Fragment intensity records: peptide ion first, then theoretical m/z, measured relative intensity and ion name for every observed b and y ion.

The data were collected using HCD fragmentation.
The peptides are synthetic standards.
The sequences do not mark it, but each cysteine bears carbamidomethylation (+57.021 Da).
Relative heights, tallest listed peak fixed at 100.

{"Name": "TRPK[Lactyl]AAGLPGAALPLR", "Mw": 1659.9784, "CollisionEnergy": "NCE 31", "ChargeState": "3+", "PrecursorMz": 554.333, "peaks": [[397.748,100,"y8²⁺"],[794.488,83,"y8"],[867.505,83,"b8"],[754.421,78,"b7"],[697.436,51,"y7"],[175.119,42,"y1"],[640.414,24,"y6"],[385.256,22,"y3"],[569.377,22,"y5"],[498.340,16,"y4"],[278.166,9,"b4²⁺"],[288.203,8,"y2"],[349.203,7,"b6²⁺"],[377.714,7,"b7²⁺"],[626.362,7,"b5"],[697.399,4,"b6"],[313.685,3,"b5²⁺"],[320.711,3,"y6²⁺"],[482.782,3,"b9²⁺"],[193.132,2,"y3²⁺"],[1021.579,1,"b10"]]}

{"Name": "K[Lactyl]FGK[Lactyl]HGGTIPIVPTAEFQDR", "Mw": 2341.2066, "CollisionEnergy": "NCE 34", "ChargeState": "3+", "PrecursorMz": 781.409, "peaks": [[963.453,100,"y8"],[1070.563,27,"b9"],[482.230,17,"y8²⁺"],[866.400,15,"y7"],[1071.553,15,"y19²⁺"],[765.353,15,"y6"],[1272.658,12,"y11"],[1062.521,12,"y9"],[175.119,12,"y1"],[957.479,11,"b8"],[1280.700,9,"b11"],[565.273,9,"y4"],[584.311,8,"b10²⁺"],[694.315,6,"y5"],[1379.768,6,"b12"],[479.243,6,"b8²⁺"],[742.388,5,"b5"],[535.785,3,"b9²⁺"],[1175.605,3,"y10"],[799.410,3,"b6"],[856.431,2,"b7"],[418.204,2,"y3"],[605.329,2,"b4"],[1167.616,1,"b10"],[348.192,1,"b2"],[531.764,1,"y9²⁺"],[405.213,1,"b3"],[428.719,1,"b7²⁺"],[290.146,1,"y2"],[640.854,1,"b11²⁺"]]}

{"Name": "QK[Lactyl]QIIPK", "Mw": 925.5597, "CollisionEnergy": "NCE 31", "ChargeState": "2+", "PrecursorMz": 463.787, "peaks": [[244.166,100,"y2"],[147.113,24,"y1"],[357.250,12,"y3"],[570.325,12,"b4"],[329.182,11,"b2"],[598.392,8,"y5"],[457.241,6,"b3"],[470.334,3,"y4"],[683.409,3,"b5"],[780.461,3,"b6"],[798.508,1,"y6"],[399.758,1,"y6²⁺"]]}